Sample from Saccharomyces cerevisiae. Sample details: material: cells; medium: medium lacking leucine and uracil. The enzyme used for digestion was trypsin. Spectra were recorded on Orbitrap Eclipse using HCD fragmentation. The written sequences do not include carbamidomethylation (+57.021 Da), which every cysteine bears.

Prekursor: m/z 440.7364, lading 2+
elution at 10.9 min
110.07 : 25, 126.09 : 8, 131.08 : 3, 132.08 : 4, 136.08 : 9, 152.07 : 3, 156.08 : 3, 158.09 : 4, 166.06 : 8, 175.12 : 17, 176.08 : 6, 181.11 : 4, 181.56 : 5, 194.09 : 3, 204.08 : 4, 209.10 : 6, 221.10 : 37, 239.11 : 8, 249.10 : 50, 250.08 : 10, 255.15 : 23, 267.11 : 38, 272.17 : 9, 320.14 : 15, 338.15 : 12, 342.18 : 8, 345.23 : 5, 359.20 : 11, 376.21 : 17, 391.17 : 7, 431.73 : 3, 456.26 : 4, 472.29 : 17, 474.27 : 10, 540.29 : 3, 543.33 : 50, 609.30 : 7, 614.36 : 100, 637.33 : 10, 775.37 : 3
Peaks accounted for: 110.07 (immonium H) | 158.09 (y1-NH3) | 175.12 (y1) | 181.11 (internal-HA-CO) | 209.10 (internal-HA) | 239.11 (a2) | 249.10 (b2-H2O) | 255.15 (y2-NH3) | 267.11 (b2) | 272.17 (y2) | 320.14 (b3-H2O) | 338.15 (b3) | 342.18 (y3-NH3) | 359.20 (y3) | 376.21 (y7++) | 391.17 (b4-H2O) | 431.73 (precursor-H2O++) | 472.29 (y4) | 543.33 (y5) | 609.30 (b6) | 614.36 (y6)
Hits: {"EHAALSPR": "confident, 99%"}
Modified residues: none
Calculated mass: 879.4563 Da
Error: +2.2 ppm
Share of listed intensity explained: 76%
Source protein: Homocitrate dehydratase, mitochondrial (ACO2, P39533)
Protein positions: 674-681
Taxon: Saccharomyces cerevisiae
Precursor neutral mass: 879.458 Da
Residues the ladder does not order: none